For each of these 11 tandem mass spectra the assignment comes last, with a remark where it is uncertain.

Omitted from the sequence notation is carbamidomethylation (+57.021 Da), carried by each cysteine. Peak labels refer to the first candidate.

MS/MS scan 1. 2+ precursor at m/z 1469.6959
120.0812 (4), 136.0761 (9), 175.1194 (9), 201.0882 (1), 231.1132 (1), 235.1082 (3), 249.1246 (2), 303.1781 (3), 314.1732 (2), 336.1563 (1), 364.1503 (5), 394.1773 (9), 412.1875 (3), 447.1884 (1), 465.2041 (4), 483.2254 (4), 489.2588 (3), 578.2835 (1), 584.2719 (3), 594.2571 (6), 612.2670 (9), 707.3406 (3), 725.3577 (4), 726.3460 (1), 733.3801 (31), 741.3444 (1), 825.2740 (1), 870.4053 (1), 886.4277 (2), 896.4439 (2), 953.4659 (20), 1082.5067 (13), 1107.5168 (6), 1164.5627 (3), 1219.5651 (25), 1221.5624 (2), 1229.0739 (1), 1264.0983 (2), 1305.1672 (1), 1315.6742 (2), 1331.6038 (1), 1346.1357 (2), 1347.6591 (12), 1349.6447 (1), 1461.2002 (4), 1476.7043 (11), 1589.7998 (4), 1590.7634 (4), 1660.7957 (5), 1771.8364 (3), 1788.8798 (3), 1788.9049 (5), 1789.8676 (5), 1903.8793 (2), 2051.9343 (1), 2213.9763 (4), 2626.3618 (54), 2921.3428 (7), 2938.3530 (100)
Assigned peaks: y1 = 175.1194; y2 = 303.1781; y3 = 489.2588; y5 = 733.3801; y6 = 896.4439; y7 = 953.4659; y8 = 1082.5067; y9 = 1219.5651; y10 = 1347.6591; y11 = 1476.7043; y12 = 1589.7998; y14 = 1788.8798; y17^2 = 1107.5168; y20^2 = 1264.0983; b2 = 249.1246; b3 = 412.1875; b4 = 483.2254; b5 = 612.2670; b6 = 725.3577; y14-NH3^2 = 886.4277; b2-H2O = 231.1132; b3-H2O = 394.1773; b5-H2O = 594.2571; b6-H2O = 707.3406; b7-H2O = 870.4053; b11-H2O = 1331.6038; a5 = 584.2719; internal AE = 201.0882; internal YA = 235.1082; internal AEI = 314.1732; internal TYA = 336.1563; internal YAE = 364.1503; internal EGYP = 447.1884; imm F = 120.0812; imm Y = 136.0761
Call: FTYAEIYFDQAIEKHEGYPFWQR, 99%
Monoisotopic mass: 2937.3762 Da; Bond coverage: 17 of 22; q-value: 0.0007; Precursor neutral mass: 2937.377 Da

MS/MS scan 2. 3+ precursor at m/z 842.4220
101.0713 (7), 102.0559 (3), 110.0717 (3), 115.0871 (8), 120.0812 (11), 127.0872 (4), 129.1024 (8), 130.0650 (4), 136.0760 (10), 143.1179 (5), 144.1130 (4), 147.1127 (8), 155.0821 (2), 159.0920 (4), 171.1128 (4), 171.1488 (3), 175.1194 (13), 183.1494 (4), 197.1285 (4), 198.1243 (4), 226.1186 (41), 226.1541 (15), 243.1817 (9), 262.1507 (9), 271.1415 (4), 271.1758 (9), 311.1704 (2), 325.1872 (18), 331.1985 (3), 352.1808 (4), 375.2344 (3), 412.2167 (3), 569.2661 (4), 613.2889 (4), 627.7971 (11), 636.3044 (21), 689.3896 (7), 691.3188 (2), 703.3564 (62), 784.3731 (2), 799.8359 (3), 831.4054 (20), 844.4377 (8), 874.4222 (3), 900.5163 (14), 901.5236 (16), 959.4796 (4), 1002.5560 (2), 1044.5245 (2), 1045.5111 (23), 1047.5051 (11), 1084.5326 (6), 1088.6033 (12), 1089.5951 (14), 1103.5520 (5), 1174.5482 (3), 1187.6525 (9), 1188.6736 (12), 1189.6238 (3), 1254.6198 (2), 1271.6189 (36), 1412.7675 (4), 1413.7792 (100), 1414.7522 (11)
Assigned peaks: y1 = 175.1194; y2 = 262.1507; y3 = 375.2344; y6 = 703.3564; y6^2 = 352.1808; y7 = 831.4054; y8 = 959.4796; y10 = 1174.5482; y11 = 1271.6189; y11^2 = 636.3044; b2 = 171.1128; b11 = 1044.5245; y11-NH3^2 = 627.7971; a2 = 143.1179; internal PVN = 311.1704; internal GGPL = 325.1872; internal PQSQQ = 569.2661; imm Q = 101.0713; imm F = 120.0812
Call: AVPVNSSQFGGPLPQSQQPCALSR, 90%
Monoisotopic mass: 2524.2493 Da; Bond coverage: 10 of 23; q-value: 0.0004; Precursor neutral mass: 2524.244 Da

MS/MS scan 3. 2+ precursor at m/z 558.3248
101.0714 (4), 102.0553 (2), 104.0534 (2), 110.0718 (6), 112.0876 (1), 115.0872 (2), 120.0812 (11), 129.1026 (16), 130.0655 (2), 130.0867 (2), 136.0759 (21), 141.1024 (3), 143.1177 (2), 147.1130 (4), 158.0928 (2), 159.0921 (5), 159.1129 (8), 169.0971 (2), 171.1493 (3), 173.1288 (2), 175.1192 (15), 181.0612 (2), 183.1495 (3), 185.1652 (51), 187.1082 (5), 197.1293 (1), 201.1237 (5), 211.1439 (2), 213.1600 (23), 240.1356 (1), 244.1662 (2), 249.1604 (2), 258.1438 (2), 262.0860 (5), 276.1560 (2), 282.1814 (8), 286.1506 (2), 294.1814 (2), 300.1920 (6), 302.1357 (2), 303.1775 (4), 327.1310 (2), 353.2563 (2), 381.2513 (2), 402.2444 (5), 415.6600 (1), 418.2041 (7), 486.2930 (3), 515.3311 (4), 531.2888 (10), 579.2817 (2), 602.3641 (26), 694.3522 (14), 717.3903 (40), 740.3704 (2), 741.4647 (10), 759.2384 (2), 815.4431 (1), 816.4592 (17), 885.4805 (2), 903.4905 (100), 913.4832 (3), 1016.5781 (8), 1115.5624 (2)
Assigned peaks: y1 = 175.1192; y2 = 303.1775; y3 = 402.2444; y4 = 515.3311; y5 = 602.3641; y6 = 717.3903; y7 = 816.4592; y8 = 903.4905; y9 = 1016.5781; b2 = 213.1600; b3 = 300.1920; y1-NH3 = 158.0928; y2-NH3 = 286.1506; y8-H2O = 885.4805; b3-H2O = 282.1814; b4-H2O = 381.2513; a2 = 185.1652; internal SV-CO = 159.1129; internal SV-H2O = 169.0971; internal LS-CO = 173.1288; internal SV = 187.1082; internal LS = 201.1237; internal SVD = 302.1357; imm Q = 101.0714; imm R-NH3 = 112.0876
Call: VLSVDSLVQR, 99%
Monoisotopic mass: 1114.6346 Da; Bond coverage: 9 of 9; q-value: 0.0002; Precursor neutral mass: 1114.635 Da

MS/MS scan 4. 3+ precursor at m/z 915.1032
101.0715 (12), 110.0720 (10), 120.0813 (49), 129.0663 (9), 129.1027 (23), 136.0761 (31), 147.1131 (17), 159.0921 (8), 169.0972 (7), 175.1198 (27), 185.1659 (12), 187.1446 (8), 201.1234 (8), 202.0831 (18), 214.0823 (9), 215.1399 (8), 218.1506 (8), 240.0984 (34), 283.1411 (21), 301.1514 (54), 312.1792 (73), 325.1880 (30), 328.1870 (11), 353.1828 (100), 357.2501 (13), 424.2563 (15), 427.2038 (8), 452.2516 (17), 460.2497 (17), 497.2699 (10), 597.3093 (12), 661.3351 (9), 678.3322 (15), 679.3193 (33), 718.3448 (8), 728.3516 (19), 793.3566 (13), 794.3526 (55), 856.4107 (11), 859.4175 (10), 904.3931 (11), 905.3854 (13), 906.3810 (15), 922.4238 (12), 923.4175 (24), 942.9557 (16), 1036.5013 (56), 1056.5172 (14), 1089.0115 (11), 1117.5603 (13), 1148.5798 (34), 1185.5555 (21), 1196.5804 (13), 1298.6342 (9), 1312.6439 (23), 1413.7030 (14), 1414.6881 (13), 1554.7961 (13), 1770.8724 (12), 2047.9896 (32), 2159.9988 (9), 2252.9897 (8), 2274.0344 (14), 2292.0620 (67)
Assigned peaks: y1 = 175.1198; y2 = 312.1792; y3 = 427.2038; y5 = 597.3093; y6 = 728.3516; y7 = 856.4107; y9 = 1056.5172; y10 = 1185.5555; y11 = 1298.6342; y14 = 1554.7961; y16 = 1770.8724; y17^2 = 942.9557; y18 = 2047.9896; y19^2 = 1089.0115; y20 = 2292.0620; b2 = 240.0984; b3 = 353.1828; b4 = 452.2516; y19-NH3 = 2159.9988; y20-H2O = 2274.0344; a3 = 325.1880; a4 = 424.2563; internal AG = 129.0663; internal SL = 201.1234; internal NS = 202.0831; internal LVD = 328.1870; imm Q = 101.0715; imm H = 110.0720; imm Y = 136.0761
Call: [Gln->pyro-Glu]-QQLVDEYNSEAGKLESLQMAVDHR, 99%
Monoisotopic mass: 2742.2919 Da; Bond coverage: 17 of 23; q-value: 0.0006; Precursor neutral mass: 2742.288 Da

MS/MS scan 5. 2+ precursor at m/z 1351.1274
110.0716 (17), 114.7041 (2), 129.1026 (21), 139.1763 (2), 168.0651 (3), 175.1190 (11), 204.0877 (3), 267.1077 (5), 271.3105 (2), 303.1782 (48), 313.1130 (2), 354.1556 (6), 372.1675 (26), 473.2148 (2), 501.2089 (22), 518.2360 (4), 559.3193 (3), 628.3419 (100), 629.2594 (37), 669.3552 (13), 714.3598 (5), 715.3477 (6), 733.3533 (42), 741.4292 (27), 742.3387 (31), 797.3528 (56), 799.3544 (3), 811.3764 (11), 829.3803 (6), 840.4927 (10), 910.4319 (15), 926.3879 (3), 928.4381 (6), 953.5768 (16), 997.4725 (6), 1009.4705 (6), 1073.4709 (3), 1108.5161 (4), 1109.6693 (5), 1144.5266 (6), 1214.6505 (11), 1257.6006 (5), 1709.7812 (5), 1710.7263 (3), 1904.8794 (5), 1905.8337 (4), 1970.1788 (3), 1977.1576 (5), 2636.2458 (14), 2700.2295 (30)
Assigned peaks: y7 = 797.3528; y8 = 926.3879; y9 = 1073.4709; b3 = 372.1675; b4 = 501.2089; b5 = 629.2594; b6 = 742.3387; b7 = 829.3803; b8 = 928.4381; b10 = 1144.5266; b11 = 1257.6006; b17 = 1904.8794; y1-H2O = 129.1026; y7-CH4SO = 733.3533; b3-H2O = 354.1556; b7-H2O = 811.3764; b8-H2O = 910.4319; b9-H2O = 997.4725; a4 = 473.2148; imm H = 110.0716
Call: AYHEQLSVSEISNAVFEPASM[Oxidation]M[Oxidation]TK, 90%
Monoisotopic mass: 2700.2411 Da; Bond coverage: 11 of 23; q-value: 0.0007; Precursor neutral mass: 2700.240 Da

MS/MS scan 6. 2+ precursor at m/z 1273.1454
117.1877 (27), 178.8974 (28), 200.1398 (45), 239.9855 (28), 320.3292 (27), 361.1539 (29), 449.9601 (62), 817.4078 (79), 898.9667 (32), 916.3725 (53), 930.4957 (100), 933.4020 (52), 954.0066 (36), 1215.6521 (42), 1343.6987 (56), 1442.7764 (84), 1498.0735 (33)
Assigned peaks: y7 = 817.4078; y8 = 930.4957; y11 = 1215.6521; y12 = 1343.6987; y13 = 1442.7764; b8 = 933.4020; b8-NH3 = 916.3725; a2 = 200.1398; internal M[Oxidation]NV = 361.1539
Call: NIEDTM[Oxidation]NVAVVQTALLGNEEQIK, 90%
Monoisotopic mass: 2544.2741 Da; Bond coverage: 6 of 22; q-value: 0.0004; Precursor neutral mass: 2544.276 Da

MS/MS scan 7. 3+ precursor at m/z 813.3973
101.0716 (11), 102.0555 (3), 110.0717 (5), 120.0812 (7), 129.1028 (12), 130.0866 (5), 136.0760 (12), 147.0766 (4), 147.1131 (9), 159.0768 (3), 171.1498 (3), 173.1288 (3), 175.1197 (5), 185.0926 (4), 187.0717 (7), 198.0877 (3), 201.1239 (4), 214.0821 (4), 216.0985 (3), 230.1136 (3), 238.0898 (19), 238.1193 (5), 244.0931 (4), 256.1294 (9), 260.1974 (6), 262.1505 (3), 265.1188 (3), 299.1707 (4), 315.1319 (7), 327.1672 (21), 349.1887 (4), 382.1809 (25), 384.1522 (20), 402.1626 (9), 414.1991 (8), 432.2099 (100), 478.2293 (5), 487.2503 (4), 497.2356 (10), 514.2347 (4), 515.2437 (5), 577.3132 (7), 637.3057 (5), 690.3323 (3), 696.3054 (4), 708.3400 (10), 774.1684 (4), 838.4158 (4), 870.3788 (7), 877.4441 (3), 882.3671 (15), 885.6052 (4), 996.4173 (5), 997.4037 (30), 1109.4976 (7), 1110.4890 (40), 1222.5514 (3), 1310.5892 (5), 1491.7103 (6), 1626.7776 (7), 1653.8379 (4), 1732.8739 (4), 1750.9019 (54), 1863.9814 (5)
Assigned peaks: y1 = 147.1131; y2 = 260.1974; y15 = 1653.8379; y16 = 1750.9019; y17 = 1863.9814; y1-H2O = 129.1028; y1-NH3 = 130.0866; b3-H2O = 214.0821; a2 = 147.0766; imm Q = 101.0716; imm E = 102.0555; imm H = 110.0717
Call: SSGGGGGDLPGTINEHEVTVAQDIK, 60%
Precursor neutral mass: 2437.170 Da

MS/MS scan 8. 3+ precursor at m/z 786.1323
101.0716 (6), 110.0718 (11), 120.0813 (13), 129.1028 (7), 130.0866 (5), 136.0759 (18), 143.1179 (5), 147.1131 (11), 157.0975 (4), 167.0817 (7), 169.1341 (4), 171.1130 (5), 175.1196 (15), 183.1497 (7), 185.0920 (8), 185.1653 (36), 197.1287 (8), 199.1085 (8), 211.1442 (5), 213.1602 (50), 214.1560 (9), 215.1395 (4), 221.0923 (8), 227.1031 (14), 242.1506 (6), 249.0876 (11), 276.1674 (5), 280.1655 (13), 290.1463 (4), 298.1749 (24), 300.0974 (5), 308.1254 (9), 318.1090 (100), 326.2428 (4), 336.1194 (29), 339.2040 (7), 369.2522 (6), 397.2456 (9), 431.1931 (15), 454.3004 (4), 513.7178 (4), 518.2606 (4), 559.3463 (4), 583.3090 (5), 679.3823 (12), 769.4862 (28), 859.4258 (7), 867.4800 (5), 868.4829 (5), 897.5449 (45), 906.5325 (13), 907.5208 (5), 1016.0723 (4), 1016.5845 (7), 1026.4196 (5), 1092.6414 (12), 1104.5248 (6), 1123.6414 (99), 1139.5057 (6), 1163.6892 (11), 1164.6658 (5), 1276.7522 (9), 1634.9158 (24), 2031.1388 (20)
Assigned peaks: y1 = 147.1131; y5 = 559.3463; y7 = 769.4862; y8 = 906.5325; y10 = 1092.6414; y11 = 1163.6892; y12 = 1276.7522; y16 = 1634.9158; y17^2 = 867.4800; y20 = 2031.1388; y20^2 = 1016.0723; b2 = 213.1602; b3 = 326.2428; y1-H2O = 129.1028; y1-NH3 = 130.0866; a2 = 185.1653; internal LPS-H2O = 280.1655; internal LPS = 298.1749; internal PSLV = 397.2456; internal PSLVAD = 583.3090; imm H = 110.0718
Call: VILPSLVADTALASVHPLVDVVK, 99%
Monoisotopic mass: 2355.3777 Da; Bond coverage: 11 of 22; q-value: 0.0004; Precursor neutral mass: 2355.375 Da

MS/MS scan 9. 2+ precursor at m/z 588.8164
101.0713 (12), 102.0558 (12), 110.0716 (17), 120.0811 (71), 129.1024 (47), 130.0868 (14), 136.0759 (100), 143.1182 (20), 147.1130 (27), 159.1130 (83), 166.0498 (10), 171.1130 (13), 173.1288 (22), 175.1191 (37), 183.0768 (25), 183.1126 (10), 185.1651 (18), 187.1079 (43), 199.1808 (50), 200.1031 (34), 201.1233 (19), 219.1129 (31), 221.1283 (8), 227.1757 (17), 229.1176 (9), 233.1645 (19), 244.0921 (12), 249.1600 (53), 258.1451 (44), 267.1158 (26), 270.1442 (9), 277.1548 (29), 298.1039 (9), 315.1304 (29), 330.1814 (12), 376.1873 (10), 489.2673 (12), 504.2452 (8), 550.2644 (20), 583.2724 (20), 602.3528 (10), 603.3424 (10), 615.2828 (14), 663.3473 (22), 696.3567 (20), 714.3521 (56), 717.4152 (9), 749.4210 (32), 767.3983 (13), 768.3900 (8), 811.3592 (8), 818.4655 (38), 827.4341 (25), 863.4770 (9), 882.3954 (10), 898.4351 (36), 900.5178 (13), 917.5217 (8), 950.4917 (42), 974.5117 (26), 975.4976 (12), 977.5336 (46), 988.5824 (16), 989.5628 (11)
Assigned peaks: y1 = 147.1130; y4 = 489.2673; y5 = 602.3528; y6 = 749.4210; y8 = 977.5336; b2 = 200.1031; b3 = 315.1304; y1-H2O = 129.1024; y1-NH3 = 130.0868; b2-NH3 = 183.0768; b3-NH3 = 298.1039; imm Q = 101.0713; imm E = 102.0558; imm F = 120.0811
Call: AQDIFLNEVK, 99%
Monoisotopic mass: 1175.6186 Da; Bond coverage: 6 of 9; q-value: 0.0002; Precursor neutral mass: 1175.618 Da

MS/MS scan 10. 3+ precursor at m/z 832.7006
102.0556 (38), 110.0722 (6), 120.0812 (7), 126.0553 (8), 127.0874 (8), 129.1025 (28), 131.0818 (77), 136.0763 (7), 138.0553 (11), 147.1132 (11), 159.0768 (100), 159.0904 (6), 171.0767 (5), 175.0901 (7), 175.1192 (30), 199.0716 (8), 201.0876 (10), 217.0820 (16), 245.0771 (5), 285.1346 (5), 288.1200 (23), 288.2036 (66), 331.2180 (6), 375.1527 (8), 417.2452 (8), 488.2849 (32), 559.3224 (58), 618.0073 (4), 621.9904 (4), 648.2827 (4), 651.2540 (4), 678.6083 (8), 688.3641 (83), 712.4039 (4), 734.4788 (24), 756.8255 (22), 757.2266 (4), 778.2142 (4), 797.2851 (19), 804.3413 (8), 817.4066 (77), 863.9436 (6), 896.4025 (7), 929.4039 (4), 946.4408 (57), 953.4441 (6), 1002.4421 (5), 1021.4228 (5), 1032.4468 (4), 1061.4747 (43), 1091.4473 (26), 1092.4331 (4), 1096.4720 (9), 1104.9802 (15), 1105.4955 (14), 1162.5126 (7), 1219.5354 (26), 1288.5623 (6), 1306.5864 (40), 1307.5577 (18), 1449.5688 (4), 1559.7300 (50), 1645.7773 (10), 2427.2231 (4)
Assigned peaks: y1 = 175.1192; y2 = 288.2036; y3 = 417.2452; y4 = 488.2849; y5 = 559.3224; y6 = 688.3641; y7 = 817.4066; y8 = 946.4408; y9 = 1061.4747; y10 = 1162.5126; y11 = 1219.5354; y12 = 1306.5864; y16^2 = 896.4025; y20^2 = 1104.9802; b2 = 159.0768; b3 = 288.1200; b4 = 375.1527; b10 = 1091.4473; y12-H2O = 1288.5623; y15-NH3 = 1645.7773; y18-NH3^2 = 1002.4421; y20-NH3^2 = 1096.4720; a2 = 131.0818; internal ES-H2O = 199.0716; internal AE = 201.0876; internal ES = 217.0820; internal DE = 245.0771; imm E = 102.0556
Call: SAESTNDEKEVSGTDEEEAAELR, 99%
Monoisotopic mass: 2495.0783 Da; Bond coverage: 17 of 22; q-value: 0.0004; Precursor neutral mass: 2495.080 Da

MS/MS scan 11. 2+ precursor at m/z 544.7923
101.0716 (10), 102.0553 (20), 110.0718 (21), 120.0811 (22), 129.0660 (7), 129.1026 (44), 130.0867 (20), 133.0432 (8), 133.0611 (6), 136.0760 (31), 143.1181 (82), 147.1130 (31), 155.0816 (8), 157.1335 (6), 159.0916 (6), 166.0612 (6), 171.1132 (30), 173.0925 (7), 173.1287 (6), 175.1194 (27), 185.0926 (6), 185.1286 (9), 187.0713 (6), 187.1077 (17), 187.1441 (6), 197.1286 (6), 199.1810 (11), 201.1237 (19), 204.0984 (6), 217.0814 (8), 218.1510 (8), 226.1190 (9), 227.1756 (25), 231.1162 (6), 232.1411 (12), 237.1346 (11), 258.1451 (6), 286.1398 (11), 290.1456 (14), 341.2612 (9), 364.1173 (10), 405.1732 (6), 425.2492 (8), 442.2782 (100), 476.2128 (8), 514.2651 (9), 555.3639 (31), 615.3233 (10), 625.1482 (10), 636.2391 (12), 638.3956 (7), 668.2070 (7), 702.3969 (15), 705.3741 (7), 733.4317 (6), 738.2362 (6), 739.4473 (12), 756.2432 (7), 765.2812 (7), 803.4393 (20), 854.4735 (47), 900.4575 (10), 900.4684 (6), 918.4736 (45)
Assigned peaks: y1 = 175.1194; y2 = 232.1411; y4 = 442.2782; y5 = 555.3639; y6 = 702.3969; y7 = 803.4393; y8 = 918.4736; b2 = 171.1132; b3 = 286.1398; y4-NH3 = 425.2492; y6-CH4SO = 638.3956; y7-CH4SO = 739.4473; y8-CH4SO = 854.4735; y8-H2O = 900.4575; a2 = 143.1181; a3 = 258.1451; internal DTM[Oxidation] = 364.1173
Call: AVDTM[Oxidation]IPIGR, 99%
Monoisotopic mass: 1087.5696 Da; Bond coverage: 7 of 9; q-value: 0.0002; Precursor neutral mass: 1087.570 Da

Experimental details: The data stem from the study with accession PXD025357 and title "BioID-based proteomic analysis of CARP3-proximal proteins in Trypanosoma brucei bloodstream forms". The sample analysed here came from Trypanosoma brucei. BioID streptavidin enrichment; short SDS-PAGE single band, reduction, alkylation, in-gel trypsin digest; nanoLC C18 108 min gradient on Q Exactive, positive mode, top-12 data-dependent HCD. For digestion, trypsin was used. The mass spectrometer used for acquisition was Q Exactive. Charge deconvolution was applied to those fragments whose charge was readable.